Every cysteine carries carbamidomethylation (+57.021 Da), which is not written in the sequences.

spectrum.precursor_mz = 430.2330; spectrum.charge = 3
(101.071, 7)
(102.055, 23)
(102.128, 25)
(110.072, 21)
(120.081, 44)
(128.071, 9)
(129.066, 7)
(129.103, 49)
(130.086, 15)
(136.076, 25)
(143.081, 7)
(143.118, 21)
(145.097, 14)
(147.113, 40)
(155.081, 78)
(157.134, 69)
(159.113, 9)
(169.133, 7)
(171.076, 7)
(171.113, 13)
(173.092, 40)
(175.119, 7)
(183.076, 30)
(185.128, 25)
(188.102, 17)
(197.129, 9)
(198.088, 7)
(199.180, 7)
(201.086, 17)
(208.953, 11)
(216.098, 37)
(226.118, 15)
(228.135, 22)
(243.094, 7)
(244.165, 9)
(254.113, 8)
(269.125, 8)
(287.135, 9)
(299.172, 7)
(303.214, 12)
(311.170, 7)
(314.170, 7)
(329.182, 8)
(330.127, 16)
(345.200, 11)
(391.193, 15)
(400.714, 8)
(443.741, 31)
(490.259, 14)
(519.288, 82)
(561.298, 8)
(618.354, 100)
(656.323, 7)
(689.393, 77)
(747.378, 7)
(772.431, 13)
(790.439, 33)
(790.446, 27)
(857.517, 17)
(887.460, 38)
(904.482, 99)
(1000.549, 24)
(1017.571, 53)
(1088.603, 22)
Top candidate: EAALNTAVSERK - 99%
Modified residues: none; Molecular formula: C53H93N17O20; Precursor mass error: -0.9 ppm; Intensity explained: 71%; Protein match: Lamin-B1 isoform X1 (lmnb1, A0AC58GIK1); Protein positions: 147-158; Species: Danio rerio; Order taken from the database: E1-A2, S9-E10
Ions assigned: y1 at 147.11, y2 at 303.21, y4 at 519.29, y5 at 618.35, y6 at 689.39, y6++ at 345.20, y7 at 790.44, y8 at 904.48, y9 at 1017.57, y10 at 1088.60, b2 at 201.09, y1-H2O at 129.10, y1-NH3 at 130.09, y7-H2O at 772.43, y8-NH3 at 887.46, y8-H2O++ at 443.74, y9-NH3 at 1000.55, b2-H2O at 183.08, b3-H2O at 254.11, a1 at 102.06, a2 at 173.09, internal-AA at 143.08, internal-AV-CO at 143.12, internal-AL-CO at 157.13, internal-AV at 171.11, internal-AL at 185.13, internal-NT-CO at 188.10, internal-NT-H2O at 198.09, internal-NT at 216.10, internal-LN at 228.14, internal-NTA-H2O at 269.13, internal-NTA at 287.14, internal-ALN at 299.17, internal-LNT-H2O at 311.17, internal-LNT at 329.18

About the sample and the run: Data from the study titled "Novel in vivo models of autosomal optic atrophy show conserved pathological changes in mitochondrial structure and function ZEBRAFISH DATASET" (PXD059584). Derived from Danio rerio. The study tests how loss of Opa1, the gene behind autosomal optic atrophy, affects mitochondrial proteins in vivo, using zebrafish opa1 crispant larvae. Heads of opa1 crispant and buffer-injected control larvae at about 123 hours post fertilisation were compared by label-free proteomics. The proteins were cleaved with trypsin. Instrument for these spectra: Q Exactive. Fragments with a clear isotope pattern were recalculated as singly charged ions.